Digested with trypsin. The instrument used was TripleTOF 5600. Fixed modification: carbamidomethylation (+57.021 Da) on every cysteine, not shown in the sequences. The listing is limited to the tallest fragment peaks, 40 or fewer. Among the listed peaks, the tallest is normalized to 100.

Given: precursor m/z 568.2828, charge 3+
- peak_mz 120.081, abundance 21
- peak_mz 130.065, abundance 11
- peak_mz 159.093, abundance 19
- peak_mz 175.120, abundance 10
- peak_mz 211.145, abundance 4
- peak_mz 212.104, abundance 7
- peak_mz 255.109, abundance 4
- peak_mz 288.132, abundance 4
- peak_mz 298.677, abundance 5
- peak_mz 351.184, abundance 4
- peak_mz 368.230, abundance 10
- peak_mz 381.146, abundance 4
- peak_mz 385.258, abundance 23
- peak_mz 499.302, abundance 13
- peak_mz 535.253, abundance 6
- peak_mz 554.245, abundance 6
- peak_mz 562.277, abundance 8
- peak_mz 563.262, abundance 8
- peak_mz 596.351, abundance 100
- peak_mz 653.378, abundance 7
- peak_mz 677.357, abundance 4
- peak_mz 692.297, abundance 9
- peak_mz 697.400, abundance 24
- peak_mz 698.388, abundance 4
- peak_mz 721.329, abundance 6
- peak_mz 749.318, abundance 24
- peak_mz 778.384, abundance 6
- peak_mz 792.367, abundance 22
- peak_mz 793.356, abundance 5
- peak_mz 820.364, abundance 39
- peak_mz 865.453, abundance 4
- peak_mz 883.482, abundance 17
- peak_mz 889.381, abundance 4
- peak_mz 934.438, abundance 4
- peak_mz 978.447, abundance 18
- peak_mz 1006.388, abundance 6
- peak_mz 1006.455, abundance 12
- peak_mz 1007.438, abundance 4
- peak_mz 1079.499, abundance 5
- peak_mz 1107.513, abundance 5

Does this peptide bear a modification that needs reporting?
Nope.

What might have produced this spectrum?
DRSGFEGAWTPNPLR
Estimated confidence: 99%

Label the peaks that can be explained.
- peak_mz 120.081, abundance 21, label imm. F
- peak_mz 130.065, abundance 11, label n/a
- peak_mz 159.093, abundance 19, label imm. W
- peak_mz 175.120, abundance 10, label y1
- peak_mz 211.145, abundance 4, label internal PL
- peak_mz 212.104, abundance 7, label internal PN
- peak_mz 255.109, abundance 4, label b2-NH3
- peak_mz 288.132, abundance 4, label n/a
- peak_mz 298.677, abundance 5, label y5²⁺
- peak_mz 351.184, abundance 4, label n/a
- peak_mz 368.230, abundance 10, label y3-NH3
- peak_mz 381.146, abundance 4, label n/a
- peak_mz 385.258, abundance 23, label y3
- peak_mz 499.302, abundance 13, label y4
- peak_mz 535.253, abundance 6, label n/a
- peak_mz 554.245, abundance 6, label b10²⁺
- peak_mz 562.277, abundance 8, label prec-H2O³⁺
- peak_mz 563.262, abundance 8, label b5
- peak_mz 596.351, abundance 100, label y5
- peak_mz 653.378, abundance 7, label n/a
- peak_mz 677.357, abundance 4, label n/a
- peak_mz 692.297, abundance 9, label b6
- peak_mz 697.400, abundance 24, label y6
- peak_mz 698.388, abundance 4, label n/a
- peak_mz 721.329, abundance 6, label a7
- peak_mz 749.318, abundance 24, label b7
- peak_mz 778.384, abundance 6, label n/a
- peak_mz 792.367, abundance 22, label a8
- peak_mz 793.356, abundance 5, label n/a
- peak_mz 820.364, abundance 39, label b8
- peak_mz 865.453, abundance 4, label y7-H2O
- peak_mz 883.482, abundance 17, label y7
- peak_mz 889.381, abundance 4, label n/a
- peak_mz 934.438, abundance 4, label n/a
- peak_mz 978.447, abundance 18, label a9
- peak_mz 1006.388, abundance 6, label n/a
- peak_mz 1006.455, abundance 12, label b9
- peak_mz 1007.438, abundance 4, label n/a
- peak_mz 1079.499, abundance 5, label n/a
- peak_mz 1107.513, abundance 5, label n/a

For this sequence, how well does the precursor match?
m/z calculated: 568.2814. Resulting error: +2.5 ppm.